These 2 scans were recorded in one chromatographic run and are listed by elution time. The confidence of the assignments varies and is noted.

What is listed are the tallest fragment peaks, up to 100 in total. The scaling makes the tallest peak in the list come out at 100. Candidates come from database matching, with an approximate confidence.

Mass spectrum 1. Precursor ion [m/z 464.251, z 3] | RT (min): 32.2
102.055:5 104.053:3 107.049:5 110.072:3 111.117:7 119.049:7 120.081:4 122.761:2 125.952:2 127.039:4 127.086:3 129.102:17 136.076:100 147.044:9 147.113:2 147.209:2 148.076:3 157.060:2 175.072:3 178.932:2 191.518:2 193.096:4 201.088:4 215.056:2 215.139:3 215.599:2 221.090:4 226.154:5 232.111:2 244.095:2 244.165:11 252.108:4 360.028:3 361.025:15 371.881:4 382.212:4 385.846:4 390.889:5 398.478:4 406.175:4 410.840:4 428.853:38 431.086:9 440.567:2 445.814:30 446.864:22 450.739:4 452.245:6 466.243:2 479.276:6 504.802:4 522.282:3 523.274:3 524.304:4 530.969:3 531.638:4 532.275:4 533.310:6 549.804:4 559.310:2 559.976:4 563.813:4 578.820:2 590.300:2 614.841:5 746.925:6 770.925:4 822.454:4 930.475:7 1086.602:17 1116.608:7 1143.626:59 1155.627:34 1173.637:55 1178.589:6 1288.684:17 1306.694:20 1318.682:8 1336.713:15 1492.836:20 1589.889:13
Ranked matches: none found

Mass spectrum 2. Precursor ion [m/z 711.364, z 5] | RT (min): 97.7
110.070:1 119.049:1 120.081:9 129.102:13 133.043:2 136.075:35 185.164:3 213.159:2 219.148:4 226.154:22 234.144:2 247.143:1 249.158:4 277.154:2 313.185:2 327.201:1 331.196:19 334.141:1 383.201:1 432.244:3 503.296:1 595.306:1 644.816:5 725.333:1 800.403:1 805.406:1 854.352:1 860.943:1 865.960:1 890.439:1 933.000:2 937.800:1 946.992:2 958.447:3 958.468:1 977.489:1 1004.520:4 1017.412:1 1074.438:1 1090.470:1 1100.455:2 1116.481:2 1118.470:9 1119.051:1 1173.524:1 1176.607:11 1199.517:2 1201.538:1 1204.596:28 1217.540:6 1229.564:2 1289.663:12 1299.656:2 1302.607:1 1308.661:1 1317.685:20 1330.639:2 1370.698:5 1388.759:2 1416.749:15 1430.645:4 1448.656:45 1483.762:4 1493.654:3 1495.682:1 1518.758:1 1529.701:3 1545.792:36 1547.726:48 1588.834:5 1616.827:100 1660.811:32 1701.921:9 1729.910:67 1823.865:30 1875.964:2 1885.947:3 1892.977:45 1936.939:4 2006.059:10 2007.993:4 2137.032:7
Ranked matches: not identified

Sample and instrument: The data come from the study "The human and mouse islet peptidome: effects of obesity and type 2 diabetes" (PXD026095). Organisms in this study: Homo sapiens and Mus musculus. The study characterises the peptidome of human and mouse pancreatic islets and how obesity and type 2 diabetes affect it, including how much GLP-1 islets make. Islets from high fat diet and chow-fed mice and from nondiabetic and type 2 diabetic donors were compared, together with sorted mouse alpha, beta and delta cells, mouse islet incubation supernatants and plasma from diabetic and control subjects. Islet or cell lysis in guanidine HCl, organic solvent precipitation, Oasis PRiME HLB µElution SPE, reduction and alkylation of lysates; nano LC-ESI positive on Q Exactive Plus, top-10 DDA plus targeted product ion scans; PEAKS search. Enzyme field: none; sample not digested.